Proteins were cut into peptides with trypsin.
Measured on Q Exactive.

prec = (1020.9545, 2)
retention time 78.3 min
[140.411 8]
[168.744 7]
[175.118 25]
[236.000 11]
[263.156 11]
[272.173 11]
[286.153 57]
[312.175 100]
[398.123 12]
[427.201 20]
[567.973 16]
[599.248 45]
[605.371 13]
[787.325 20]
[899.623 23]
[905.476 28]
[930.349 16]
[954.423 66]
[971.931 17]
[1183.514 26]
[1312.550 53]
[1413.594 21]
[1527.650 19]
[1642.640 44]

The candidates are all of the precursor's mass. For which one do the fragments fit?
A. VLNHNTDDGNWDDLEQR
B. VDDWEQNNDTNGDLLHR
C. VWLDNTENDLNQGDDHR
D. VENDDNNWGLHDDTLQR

C, which is VWLDNTENDLNQGDDHR.

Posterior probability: 99%
Assignments: {"y1": 175.118, "b2": 286.153, "y2": 312.175, "y3": 427.201, "y5": 599.248, "y8": 954.423, "y10": 1183.514, "y11": 1312.550, "y12": 1413.594, "y13": 1527.650, "y14": 1642.640}